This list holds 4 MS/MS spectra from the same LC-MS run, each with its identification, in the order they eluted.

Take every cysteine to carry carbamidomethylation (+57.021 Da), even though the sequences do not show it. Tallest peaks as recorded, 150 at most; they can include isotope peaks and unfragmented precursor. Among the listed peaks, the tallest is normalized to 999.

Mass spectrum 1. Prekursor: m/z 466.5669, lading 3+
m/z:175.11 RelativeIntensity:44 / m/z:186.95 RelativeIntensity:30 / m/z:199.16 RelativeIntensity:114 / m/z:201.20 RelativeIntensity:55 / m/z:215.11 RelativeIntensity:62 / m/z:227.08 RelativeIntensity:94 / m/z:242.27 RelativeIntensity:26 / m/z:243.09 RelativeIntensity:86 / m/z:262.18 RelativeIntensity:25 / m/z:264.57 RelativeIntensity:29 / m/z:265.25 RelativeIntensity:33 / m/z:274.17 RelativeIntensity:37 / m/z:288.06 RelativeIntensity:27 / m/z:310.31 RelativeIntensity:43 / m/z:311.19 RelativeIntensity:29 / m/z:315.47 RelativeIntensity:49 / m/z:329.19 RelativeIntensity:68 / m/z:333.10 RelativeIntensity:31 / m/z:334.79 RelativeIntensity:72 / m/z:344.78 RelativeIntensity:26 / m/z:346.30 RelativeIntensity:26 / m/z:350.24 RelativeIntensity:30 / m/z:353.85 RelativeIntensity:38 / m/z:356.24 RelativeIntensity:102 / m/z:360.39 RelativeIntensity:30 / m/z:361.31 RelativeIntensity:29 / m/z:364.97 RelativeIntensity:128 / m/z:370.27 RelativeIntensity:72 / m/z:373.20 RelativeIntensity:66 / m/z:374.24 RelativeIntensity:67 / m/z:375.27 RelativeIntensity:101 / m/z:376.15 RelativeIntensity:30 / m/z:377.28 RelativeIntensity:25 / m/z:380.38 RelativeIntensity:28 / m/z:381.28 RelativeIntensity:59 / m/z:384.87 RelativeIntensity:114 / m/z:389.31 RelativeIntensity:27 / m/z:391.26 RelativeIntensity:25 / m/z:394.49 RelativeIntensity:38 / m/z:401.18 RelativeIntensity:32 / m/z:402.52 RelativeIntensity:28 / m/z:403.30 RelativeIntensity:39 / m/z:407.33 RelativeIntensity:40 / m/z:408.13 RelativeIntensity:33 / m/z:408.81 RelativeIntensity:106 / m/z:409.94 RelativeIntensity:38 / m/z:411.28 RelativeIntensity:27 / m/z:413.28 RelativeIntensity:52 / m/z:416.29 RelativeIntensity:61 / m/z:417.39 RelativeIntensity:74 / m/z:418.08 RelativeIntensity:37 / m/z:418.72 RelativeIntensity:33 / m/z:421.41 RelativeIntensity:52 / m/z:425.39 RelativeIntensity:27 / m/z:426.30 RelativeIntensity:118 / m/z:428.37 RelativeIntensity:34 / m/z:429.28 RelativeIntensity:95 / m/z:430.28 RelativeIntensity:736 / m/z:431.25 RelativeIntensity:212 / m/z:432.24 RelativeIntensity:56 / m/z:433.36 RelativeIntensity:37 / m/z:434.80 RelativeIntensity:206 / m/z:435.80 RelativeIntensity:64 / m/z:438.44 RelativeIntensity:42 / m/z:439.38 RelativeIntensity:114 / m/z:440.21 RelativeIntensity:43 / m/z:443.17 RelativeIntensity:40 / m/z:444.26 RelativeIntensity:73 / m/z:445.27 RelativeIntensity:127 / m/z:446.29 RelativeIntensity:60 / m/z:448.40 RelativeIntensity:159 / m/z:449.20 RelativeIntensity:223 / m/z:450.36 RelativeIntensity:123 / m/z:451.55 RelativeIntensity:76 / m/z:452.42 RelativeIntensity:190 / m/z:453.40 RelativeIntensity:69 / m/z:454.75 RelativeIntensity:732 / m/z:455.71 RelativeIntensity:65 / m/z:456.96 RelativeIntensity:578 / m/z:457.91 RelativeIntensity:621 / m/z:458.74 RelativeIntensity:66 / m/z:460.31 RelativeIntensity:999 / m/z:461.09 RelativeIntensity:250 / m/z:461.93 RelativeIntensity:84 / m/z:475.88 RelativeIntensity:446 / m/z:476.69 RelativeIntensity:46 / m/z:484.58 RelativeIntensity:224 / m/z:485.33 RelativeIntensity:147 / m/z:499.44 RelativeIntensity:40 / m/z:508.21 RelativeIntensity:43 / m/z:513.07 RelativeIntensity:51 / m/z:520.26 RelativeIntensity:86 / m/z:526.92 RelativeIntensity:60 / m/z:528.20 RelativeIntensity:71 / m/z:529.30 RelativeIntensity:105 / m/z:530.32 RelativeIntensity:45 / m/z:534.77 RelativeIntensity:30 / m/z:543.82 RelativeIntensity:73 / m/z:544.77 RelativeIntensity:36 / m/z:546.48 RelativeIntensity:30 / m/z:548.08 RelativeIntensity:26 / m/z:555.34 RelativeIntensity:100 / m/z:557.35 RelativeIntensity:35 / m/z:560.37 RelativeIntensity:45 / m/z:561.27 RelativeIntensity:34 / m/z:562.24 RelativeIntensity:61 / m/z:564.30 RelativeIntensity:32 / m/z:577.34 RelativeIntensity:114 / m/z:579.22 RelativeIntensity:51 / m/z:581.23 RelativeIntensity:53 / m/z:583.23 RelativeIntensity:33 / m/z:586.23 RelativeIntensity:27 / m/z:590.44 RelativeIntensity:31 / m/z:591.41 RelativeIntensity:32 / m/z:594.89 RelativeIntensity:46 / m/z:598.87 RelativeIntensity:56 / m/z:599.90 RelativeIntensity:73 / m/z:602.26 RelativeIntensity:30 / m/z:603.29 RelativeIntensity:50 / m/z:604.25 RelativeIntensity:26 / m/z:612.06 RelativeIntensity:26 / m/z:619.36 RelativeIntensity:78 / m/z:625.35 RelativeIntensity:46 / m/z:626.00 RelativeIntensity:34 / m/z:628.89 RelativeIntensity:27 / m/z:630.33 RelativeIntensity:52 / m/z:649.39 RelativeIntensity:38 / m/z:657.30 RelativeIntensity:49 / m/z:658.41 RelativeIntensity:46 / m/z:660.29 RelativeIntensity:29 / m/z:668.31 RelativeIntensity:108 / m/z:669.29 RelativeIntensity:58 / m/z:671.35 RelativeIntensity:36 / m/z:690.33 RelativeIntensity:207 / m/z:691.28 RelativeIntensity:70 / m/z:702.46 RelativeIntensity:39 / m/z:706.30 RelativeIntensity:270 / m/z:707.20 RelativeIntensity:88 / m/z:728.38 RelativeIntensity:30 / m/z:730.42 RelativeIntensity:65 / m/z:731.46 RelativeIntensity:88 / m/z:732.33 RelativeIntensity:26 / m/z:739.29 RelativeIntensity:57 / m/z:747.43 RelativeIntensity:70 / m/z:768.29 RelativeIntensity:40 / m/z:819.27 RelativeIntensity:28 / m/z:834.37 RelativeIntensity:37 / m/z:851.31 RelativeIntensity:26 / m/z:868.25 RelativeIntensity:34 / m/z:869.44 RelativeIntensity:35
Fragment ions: {"175.11": "y1", "274.17": "y2", "356.24": "y3-NH3", "384.87": "b6++", "426.30": "b7-H2O++", "430.28": "y4", "449.20": "b3", "484.58": "b8++", "529.30": "y5", "530.32": "y5 isotope", "564.30": "b4", "768.29": "b6", "869.44": "b7"}
Suggested sequence: RYEDGM[Oxidation]TVGVVR - 0.95
PTMs: oxidation on M6
Precursor error: +1.4 ppm
Bond coverage: 7 of 11

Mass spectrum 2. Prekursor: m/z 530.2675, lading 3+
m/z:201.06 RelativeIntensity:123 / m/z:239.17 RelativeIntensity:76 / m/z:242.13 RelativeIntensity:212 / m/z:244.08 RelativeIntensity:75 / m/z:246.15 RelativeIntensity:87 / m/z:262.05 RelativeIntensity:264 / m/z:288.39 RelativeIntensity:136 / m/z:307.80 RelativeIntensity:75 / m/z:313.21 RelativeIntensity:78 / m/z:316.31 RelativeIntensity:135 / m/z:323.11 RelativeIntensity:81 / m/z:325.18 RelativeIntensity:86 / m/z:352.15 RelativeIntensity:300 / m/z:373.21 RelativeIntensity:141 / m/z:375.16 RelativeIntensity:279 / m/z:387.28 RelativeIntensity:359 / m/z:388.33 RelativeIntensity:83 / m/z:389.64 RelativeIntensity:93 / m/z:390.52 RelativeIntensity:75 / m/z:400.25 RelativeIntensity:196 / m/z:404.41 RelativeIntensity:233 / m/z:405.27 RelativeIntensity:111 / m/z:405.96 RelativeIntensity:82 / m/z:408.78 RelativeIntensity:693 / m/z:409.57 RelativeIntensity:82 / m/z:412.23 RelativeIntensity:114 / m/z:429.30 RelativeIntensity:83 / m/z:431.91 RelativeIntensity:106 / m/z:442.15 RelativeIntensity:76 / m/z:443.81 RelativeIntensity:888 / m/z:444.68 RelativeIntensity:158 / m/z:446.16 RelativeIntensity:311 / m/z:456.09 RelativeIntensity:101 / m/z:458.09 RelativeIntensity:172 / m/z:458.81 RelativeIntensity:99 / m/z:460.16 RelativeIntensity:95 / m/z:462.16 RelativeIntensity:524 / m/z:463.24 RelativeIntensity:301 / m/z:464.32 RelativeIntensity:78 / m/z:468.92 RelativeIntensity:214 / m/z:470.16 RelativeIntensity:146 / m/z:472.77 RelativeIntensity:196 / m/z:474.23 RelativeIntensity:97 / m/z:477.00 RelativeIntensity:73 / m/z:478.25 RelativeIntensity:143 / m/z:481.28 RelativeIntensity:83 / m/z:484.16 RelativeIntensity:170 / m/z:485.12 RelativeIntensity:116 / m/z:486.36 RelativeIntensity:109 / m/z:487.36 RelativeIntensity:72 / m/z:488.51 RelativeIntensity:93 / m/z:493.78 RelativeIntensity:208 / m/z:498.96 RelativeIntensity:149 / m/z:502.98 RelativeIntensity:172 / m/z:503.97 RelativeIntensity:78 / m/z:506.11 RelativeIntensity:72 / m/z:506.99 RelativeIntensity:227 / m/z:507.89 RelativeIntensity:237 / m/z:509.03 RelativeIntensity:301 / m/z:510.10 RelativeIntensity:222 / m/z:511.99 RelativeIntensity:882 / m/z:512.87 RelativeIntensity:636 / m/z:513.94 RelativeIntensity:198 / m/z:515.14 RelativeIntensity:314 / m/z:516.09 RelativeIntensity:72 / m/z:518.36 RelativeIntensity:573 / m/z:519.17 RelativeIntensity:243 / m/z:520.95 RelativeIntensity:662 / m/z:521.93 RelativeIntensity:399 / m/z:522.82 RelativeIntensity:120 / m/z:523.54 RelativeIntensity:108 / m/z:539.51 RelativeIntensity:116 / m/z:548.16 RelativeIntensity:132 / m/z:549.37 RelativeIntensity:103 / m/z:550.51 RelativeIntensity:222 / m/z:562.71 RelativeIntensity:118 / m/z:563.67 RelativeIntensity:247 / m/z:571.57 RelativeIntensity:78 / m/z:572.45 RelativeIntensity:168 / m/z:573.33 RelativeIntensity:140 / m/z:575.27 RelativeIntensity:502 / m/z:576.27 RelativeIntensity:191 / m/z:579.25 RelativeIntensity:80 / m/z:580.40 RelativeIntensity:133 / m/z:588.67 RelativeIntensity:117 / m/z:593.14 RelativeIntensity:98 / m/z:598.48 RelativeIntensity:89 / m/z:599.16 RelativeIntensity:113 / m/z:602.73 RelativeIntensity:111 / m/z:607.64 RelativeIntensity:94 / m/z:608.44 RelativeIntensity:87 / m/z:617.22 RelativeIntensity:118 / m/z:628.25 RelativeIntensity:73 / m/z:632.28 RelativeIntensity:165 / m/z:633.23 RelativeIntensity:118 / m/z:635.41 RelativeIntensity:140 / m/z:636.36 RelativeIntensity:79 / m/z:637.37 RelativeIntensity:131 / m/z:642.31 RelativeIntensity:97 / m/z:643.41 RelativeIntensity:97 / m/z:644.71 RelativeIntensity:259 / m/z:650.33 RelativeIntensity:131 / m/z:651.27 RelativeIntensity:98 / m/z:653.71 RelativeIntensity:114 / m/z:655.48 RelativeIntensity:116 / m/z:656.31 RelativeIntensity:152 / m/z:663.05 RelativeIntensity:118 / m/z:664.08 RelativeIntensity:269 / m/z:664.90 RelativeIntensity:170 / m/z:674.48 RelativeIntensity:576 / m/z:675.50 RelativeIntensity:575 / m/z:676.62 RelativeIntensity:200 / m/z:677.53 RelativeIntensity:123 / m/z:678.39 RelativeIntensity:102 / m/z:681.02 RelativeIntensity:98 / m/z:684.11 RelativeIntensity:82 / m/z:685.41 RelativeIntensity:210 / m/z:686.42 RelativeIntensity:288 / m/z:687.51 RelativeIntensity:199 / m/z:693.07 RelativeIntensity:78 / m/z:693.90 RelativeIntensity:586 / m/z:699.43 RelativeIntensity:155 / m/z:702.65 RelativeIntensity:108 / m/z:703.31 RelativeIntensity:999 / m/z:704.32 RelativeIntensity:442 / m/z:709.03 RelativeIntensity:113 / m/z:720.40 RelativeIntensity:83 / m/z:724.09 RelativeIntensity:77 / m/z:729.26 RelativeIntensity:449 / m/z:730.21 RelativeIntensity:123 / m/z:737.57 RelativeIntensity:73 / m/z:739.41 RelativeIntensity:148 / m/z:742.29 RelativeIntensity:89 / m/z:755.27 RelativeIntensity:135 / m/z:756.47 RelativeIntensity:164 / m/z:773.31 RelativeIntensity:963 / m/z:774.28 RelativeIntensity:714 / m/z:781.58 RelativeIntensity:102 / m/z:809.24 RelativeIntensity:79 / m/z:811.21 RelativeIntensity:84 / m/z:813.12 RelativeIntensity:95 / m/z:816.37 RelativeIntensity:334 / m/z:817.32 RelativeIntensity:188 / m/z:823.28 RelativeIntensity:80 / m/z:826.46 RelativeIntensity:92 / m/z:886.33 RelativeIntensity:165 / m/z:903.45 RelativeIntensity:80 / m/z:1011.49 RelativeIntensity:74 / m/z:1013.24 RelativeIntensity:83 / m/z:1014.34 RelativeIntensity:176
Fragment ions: {"244.08": "y2-H2O", "262.05": "y2", "375.16": "y3", "387.28": "b7++", "408.78": "y7++", "443.81": "b8++", "446.16": "y4", "507.89": "b9++", "572.45": "b10++", "575.27": "y5", "576.27": "y5 isotope", "617.22": "b5", "628.25": "y12-H2O++", "637.37": "y12++", "703.31": "y6", "704.32": "y6 isotope", "773.31": "b7", "816.37": "y7", "817.32": "y7 isotope", "886.33": "b8"}
Suggested sequence: WETAEGVLQEALDK - 0.99
PTMs: none
Precursor error: +1.6 ppm
Bond coverage: 8 of 13

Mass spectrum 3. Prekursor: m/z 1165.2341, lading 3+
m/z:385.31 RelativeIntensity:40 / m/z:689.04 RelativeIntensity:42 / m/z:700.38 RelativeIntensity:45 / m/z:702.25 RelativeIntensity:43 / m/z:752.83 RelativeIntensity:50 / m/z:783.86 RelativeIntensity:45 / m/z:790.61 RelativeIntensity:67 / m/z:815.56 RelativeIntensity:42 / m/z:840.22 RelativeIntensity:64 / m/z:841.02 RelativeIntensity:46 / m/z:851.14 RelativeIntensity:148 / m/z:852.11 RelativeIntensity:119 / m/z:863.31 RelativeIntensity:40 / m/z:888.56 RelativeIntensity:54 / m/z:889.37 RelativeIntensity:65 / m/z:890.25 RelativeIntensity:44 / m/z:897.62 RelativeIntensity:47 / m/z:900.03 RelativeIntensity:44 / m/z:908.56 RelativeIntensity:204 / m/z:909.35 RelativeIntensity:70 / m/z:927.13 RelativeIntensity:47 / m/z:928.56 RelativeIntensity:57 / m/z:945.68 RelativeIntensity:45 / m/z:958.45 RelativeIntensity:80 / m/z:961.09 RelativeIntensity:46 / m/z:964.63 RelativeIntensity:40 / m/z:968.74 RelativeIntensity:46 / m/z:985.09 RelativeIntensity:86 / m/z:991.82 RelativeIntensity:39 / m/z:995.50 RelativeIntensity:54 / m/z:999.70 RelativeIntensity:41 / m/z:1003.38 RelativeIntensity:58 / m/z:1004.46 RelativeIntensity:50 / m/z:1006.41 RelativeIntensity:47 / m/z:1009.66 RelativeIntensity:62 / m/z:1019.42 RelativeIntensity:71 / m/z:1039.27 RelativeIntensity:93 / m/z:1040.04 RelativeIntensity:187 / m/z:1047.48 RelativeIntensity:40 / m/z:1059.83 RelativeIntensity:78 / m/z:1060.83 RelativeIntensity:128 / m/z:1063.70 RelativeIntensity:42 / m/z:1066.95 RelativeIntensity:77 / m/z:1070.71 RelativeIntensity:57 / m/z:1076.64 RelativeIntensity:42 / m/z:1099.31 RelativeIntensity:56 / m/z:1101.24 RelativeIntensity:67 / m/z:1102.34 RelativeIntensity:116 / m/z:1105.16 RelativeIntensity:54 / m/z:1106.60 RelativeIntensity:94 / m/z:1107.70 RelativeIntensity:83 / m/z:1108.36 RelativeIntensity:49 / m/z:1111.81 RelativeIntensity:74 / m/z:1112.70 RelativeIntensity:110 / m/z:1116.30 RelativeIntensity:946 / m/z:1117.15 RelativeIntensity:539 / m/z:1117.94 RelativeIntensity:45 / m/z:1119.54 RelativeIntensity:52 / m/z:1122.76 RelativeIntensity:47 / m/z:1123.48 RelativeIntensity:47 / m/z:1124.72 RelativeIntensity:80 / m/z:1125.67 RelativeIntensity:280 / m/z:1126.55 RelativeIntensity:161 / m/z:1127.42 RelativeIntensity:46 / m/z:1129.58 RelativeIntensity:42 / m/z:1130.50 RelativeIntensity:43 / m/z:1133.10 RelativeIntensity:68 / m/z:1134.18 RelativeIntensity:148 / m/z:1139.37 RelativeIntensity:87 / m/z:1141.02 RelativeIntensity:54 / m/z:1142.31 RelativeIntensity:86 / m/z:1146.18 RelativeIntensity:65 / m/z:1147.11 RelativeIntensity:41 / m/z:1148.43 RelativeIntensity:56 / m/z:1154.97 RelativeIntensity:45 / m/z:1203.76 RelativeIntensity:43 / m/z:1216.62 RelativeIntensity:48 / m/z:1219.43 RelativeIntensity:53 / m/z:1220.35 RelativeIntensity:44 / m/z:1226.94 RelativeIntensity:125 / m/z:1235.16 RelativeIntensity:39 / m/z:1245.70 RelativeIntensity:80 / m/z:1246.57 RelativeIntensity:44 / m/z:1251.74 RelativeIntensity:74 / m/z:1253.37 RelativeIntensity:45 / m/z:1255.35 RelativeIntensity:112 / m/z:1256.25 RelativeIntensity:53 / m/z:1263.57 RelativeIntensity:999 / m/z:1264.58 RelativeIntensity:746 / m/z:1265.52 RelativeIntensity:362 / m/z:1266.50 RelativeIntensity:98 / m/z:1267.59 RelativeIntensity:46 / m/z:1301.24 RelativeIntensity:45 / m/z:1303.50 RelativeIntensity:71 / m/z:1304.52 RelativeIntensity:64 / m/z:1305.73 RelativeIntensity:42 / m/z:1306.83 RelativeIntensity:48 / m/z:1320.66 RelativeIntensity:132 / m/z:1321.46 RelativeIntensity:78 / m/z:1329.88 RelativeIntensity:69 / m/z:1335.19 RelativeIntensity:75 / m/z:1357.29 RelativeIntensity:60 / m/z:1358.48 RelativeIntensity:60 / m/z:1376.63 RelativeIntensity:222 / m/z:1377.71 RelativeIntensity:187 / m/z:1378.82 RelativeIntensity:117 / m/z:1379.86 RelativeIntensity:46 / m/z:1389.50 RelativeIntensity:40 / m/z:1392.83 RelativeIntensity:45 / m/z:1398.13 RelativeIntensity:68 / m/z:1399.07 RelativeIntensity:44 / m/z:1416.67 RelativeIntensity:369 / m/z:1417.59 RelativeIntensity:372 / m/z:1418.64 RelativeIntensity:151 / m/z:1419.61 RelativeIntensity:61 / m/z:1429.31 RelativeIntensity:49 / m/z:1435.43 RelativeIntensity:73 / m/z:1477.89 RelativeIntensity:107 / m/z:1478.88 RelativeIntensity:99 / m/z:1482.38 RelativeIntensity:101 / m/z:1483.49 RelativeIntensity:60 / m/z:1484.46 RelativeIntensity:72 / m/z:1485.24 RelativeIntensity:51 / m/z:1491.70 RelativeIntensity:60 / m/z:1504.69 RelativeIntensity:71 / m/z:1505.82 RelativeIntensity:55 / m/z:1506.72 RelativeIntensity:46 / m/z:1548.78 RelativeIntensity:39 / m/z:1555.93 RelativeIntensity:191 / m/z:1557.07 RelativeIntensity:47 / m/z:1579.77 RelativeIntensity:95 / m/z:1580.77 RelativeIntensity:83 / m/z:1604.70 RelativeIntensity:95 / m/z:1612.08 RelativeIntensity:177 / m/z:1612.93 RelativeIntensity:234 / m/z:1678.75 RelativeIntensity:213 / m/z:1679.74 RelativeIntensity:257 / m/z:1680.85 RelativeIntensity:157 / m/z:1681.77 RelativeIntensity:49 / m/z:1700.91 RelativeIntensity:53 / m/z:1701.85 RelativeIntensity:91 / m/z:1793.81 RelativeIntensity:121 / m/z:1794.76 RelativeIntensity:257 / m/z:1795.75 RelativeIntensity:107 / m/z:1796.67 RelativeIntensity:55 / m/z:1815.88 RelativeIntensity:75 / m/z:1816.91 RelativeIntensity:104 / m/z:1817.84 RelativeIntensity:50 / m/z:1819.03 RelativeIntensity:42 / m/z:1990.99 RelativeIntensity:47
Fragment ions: {"385.31": "y3", "700.38": "y5", "702.25": "b7", "851.14": "y14++", "908.56": "y15++", "995.50": "b18++", "1003.38": "y8", "1039.27": "y17++", "1116.30": "b20++", "1263.57": "y10", "1264.58": "y10 isotope", "1376.63": "y11", "1377.71": "y11 isotope", "1416.67": "b13", "1417.59": "b13 isotope", "1504.69": "y12", "1505.82": "y12 isotope", "1579.77": "b14", "1580.77": "b14 isotope", "1612.08": "b28++", "1678.75": "b15", "1679.74": "b15 isotope", "1700.91": "y14", "1793.81": "b16", "1815.88": "y15", "1816.91": "y15 isotope"}
Suggested sequence: VIESVSSDGHEYIYVDPVQLPYDSTWELPR - 0.90
PTMs: none
Precursor error: +2.3 ppm
Bond coverage: 12 of 29

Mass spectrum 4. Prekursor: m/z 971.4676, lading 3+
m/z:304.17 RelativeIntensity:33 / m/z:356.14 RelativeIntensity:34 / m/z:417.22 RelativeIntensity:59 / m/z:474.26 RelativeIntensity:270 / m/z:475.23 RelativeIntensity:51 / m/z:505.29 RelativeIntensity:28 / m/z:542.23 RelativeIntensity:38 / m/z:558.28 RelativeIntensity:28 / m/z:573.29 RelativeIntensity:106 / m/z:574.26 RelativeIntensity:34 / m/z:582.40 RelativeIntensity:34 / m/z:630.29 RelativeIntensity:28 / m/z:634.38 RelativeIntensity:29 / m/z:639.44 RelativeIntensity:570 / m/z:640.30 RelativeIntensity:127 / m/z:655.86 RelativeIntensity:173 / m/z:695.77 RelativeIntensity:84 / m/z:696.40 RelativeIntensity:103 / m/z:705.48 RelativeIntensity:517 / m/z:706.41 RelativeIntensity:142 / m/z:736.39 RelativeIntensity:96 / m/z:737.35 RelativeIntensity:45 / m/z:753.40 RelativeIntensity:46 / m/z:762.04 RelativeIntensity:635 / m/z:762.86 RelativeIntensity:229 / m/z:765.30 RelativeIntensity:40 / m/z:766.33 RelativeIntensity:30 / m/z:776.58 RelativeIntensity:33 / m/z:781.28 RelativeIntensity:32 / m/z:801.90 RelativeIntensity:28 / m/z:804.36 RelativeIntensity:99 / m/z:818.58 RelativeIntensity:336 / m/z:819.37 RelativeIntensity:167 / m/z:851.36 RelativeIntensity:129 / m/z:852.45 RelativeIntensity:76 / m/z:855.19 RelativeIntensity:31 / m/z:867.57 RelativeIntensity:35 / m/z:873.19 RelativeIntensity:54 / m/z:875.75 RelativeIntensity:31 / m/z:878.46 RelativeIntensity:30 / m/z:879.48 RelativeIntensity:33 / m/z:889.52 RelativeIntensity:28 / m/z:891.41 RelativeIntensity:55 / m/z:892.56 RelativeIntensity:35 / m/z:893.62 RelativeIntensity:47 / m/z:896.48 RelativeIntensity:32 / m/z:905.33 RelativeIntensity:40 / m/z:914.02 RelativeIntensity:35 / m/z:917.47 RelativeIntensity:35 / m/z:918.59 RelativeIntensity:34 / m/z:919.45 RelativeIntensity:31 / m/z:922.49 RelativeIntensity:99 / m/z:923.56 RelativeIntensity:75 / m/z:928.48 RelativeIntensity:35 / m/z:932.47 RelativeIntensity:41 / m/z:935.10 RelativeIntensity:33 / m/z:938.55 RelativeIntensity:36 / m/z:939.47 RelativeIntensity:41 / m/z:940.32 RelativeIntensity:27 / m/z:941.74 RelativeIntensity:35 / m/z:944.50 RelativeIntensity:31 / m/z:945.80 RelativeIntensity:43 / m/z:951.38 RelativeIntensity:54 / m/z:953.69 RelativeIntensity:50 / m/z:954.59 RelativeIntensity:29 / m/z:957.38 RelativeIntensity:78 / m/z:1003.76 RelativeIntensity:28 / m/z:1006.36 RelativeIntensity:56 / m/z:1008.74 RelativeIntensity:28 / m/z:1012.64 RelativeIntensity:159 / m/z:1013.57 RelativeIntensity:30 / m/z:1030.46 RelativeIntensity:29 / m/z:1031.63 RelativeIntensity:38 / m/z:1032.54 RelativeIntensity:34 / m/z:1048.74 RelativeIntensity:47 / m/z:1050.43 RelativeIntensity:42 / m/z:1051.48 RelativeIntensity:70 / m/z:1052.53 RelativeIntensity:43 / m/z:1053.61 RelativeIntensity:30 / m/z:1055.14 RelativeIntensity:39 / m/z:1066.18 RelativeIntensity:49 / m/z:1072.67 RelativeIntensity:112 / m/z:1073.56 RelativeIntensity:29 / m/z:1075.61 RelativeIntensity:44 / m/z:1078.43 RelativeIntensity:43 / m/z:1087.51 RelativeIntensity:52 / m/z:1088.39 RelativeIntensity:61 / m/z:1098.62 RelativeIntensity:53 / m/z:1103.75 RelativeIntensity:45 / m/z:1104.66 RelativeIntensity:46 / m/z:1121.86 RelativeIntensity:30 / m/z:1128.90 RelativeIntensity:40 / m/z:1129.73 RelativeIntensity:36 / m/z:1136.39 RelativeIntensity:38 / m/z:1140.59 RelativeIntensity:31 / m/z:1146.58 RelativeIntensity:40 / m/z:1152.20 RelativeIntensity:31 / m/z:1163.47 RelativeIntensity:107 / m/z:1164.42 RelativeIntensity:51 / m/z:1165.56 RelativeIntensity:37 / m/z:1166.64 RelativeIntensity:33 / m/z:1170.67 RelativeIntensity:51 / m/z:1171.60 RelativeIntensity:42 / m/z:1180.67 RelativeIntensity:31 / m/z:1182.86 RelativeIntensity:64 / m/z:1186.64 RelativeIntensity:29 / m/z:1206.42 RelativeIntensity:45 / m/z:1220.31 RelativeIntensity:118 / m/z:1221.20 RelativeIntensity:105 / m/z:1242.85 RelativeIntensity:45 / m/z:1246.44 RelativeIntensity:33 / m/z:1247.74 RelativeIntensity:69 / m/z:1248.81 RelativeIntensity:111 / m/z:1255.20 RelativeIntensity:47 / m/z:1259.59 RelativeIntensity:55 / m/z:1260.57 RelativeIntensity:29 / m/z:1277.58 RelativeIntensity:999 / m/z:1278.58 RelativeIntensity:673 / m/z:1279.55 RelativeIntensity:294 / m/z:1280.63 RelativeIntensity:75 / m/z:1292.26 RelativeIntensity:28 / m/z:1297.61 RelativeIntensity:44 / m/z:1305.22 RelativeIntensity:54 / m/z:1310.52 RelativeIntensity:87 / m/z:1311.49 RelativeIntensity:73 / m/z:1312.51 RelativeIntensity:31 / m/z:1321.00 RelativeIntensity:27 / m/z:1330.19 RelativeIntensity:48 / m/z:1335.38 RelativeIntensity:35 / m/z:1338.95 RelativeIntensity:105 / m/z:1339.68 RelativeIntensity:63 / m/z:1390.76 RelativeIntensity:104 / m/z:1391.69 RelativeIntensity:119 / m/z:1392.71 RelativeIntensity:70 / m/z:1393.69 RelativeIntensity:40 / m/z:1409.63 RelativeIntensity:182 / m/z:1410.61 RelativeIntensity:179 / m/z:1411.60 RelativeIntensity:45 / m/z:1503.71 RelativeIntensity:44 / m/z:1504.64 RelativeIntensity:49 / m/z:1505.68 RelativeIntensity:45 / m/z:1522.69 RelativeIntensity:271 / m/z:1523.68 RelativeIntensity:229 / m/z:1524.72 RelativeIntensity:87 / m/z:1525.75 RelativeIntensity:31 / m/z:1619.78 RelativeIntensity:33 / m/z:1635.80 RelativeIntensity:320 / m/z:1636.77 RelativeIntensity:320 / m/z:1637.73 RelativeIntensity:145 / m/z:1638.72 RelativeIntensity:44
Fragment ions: {"304.17": "y2", "417.22": "y3", "474.26": "y4", "475.23": "y4 isotope", "558.28": "b6", "573.29": "y5", "574.26": "y5 isotope", "639.44": "y11++", "655.86": "b12++", "695.77": "y12++", "705.48": "b13++", "736.39": "y6", "737.35": "y6 isotope", "762.04": "b14++", "801.90": "y14++", "818.58": "b15++", "851.36": "y7", "852.45": "y7 isotope", "922.49": "y8", "923.56": "y8 isotope", "1050.43": "b10", "1051.48": "y9", "1052.53": "y9 isotope", "1163.47": "b11", "1164.42": "b11 isotope", "1220.31": "b22++", "1248.81": "b23++", "1259.59": "y11-H2O", "1277.58": "y11", "1278.58": "y11 isotope", "1310.52": "b12", "1311.49": "b12 isotope", "1390.76": "y12", "1409.63": "b13", "1410.61": "b13 isotope", "1503.71": "y13", "1522.69": "b14", "1523.68": "b14 isotope", "1635.80": "b15", "1636.77": "b15 isotope"}
Suggested sequence: NEGEGAYEAELFVIIPEEADYVGIER - 0.99
PTMs: none
Precursor error: +1.6 ppm
Bond coverage: 15 of 25

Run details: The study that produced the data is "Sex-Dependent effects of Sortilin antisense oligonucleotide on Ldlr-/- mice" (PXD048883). The biological material was derived from Mus musculus. Aortic arches bead-homogenized, digested with the iST kit (30 µg protein); label-free nanoLC-MS/MS on C18 (90 min gradient) with an Orbitrap Fusion Lumos, top-speed CID and ion-trap MS/MS. Sample conditions: material: aortic arch; genotype: Ldlr knockout; medium: high-fat diet; time: 15 weeks of treatment; treatment: control antisense oligonucleotide (ASO-CT). enzyme=trypsin. Measured on Orbitrap Fusion Lumos (CID). MS2 resolution: low (0.5 m/z tolerance).